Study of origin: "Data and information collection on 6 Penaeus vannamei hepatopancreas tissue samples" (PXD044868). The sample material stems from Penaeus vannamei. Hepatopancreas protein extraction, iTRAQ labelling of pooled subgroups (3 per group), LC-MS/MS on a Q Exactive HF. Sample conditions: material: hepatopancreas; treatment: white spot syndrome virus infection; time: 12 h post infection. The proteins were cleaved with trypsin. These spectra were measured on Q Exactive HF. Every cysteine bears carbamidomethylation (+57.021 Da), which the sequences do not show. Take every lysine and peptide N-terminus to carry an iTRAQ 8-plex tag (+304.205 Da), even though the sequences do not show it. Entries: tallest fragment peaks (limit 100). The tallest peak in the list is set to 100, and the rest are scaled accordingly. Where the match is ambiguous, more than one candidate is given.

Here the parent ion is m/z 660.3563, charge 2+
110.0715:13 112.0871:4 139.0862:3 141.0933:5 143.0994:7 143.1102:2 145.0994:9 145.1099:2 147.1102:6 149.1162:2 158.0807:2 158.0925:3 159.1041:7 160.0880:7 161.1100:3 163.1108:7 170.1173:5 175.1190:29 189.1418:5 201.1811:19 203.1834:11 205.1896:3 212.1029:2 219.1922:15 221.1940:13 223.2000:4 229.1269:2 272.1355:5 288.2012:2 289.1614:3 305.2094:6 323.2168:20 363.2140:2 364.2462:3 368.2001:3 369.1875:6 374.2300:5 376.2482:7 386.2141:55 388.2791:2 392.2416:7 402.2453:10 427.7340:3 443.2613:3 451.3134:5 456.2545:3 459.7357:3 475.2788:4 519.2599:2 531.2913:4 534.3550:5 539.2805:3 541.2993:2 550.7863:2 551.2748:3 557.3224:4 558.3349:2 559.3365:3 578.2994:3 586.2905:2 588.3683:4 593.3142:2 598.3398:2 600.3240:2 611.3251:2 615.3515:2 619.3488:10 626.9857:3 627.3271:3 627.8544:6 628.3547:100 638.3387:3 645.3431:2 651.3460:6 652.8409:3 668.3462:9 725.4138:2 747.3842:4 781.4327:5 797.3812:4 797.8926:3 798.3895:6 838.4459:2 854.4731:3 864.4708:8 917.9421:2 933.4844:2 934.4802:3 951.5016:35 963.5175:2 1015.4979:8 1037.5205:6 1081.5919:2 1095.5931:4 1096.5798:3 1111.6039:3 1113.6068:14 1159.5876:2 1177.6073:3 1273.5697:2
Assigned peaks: 175.1190 = y1 | 289.1614 = y2 | 402.2453 = y3 | 531.2913 = y4 | 668.3462 = y5 | 781.4327 = y6 | 392.2416 = b1 | 539.2805 = b2 | 459.7357 = b5^2 | 158.0925 = y1-NH3 | 272.1355 = y2-NH3 | 864.4708 = y7-CH4SO | 475.2788 = b2-CH4SO | 588.3683 = b3-CH4SO | 386.2141 = b4-H2O^2 | 1081.5919 = b7-CH4SO | 364.2462 = a1 | 628.3547 = prec-CH4SO^2 | 651.3460 = prec-H2O^2 | 110.0715 = immonium H | 112.0871 = immonium R-NH3 | 305.2094 = intact tag
Best match: SM[Oxidation]IHELNR [near certain, 99%]
Modifications: oxidation on M2 | Molecular formula: C48[13C]7H94N17[15N]O17S | Theoretical neutral mass: 1318.6970 Da | Precursor mass error: +0.8 ppm | Intensity explained: 43% | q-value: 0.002 | Order not fixed by the main ion series: none